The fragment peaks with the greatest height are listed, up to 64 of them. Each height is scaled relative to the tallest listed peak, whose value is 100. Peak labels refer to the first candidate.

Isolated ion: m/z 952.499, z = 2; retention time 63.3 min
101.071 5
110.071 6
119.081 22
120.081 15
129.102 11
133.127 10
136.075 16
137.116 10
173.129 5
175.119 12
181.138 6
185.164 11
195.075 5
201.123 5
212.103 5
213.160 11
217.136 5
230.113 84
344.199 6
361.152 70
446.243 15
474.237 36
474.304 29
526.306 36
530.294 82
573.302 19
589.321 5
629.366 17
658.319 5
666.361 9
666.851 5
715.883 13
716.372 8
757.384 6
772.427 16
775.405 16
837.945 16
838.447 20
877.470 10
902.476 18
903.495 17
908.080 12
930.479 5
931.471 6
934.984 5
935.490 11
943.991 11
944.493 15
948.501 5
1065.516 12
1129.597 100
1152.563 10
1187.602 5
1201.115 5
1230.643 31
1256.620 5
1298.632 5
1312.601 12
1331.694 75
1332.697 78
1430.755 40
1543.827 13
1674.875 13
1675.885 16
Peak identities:
* 175.12 = y_1
* 474.30 = y_4
* 589.32 = y_5
* 903.50 = y_7
* 1230.64 = y_10
* 1331.69 = y_11
* 666.36 = y_11^2+
* 1430.76 = y_12
* 715.88 = y_12^2+
* 1543.83 = y_13
* 772.43 = y_13^2+
* 1674.88 = y_14
* 837.95 = y_14^2+
* 230.11 = b_2
* 361.15 = b_3
* 474.24 = b_4
* 573.30 = b_5
* 775.41 = b_7
* 1129.60 = b_10
* 212.10 = b_2-18
* 757.38 = b_7-18
* 1298.63 = b_11-17
* 446.24 = a_4
* 943.99 = precursor-17^2+
* 173.13 = int. VT-28
* 185.16 = int. LV-28
* 201.12 = int. VT
* 213.16 = int. LV
* 344.20 = int. MLV
* 101.07 = imm Q
* 838.45 = y_14^2+ 13C
* 944.49 = precursor-17^2+ 13C
* 1332.70 = y_11 13C
* 1675.89 = y_14 13C
Proposed peptides:
  TQMLVTTPEKWDVVTR (prob. 99%)
Molecular formula: C84H138N22O26S | Calculated mass: 1902.9873 Da | Matched intensity: 68% | Bonds covered: 11 of 15 | Protein match: Activating signal cointegrator 1 complex subunit 3 (ASCC3, Q8N3C0) | Position in protein: 578-593 | Protein's organism: Homo sapiens | Observed mass: 1902.983 Da

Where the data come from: The sample was obtained from Homo sapiens. Conditions of this sample: extract: whole proteome; method: triplex SILAC (light/medium/heavy), basic reversed-phase fractionation, Q Exactive; silac mix: light lenalidomide 1 uM, medium lenalidomide 10 uM, heavy DMSO; fraction: 12. Enzyme: trypsin. Spectra were acquired by HCD fragmentation.